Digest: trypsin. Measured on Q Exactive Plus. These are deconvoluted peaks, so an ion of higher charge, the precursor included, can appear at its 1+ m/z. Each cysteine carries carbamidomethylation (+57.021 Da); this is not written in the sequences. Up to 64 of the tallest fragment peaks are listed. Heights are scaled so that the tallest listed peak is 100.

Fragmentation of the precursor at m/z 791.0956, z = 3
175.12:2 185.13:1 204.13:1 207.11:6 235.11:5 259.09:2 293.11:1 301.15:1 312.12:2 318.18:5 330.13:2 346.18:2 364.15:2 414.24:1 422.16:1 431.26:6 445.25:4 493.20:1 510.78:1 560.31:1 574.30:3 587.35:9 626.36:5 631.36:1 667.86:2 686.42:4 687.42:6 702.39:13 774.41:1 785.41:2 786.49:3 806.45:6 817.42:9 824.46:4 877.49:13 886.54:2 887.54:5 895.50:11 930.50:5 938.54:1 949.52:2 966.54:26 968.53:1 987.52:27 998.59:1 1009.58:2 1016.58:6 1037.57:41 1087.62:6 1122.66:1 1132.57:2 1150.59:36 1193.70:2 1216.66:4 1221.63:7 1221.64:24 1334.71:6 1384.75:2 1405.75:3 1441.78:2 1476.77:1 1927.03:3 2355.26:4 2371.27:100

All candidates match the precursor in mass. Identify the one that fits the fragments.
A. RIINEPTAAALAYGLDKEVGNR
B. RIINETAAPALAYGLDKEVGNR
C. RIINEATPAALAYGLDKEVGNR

Answer: A
Matching the b and y ions to the spectrum gives 23 for A, 19 for B and 21 for C.

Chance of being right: 0.99
Peak annotations: [(175.12, "y1"), (185.13, "AL internal"), (207.11, "AY-CO internal"), (235.11, "AY internal"), (346.18, "y3"), (414.24, "GLDK internal"), (445.25, "y4"), (510.78, "b10-NH3^2"), (574.30, "y5"), (626.36, "b5"), (667.86, "y12^2"), (702.39, "y6"), (774.41, "y15^2"), (806.45, "b7-H2O"), (817.42, "y7"), (824.46, "b7"), (877.49, "b8-H2O"), (895.50, "b8"), (930.50, "y8"), (938.54, "a9"), (966.54, "b9"), (987.52, "y9"), (1009.58, "a10"), (1037.57, "b10"), (1132.57, "y10-H2O"), (1150.59, "y10"), (1221.63, "y11"), (1334.71, "y12"), (1384.75, "b13"), (1405.75, "y13"), (1441.78, "b14"), (1476.77, "y14"), (1927.03, "b18"), (2371.27, "prec")]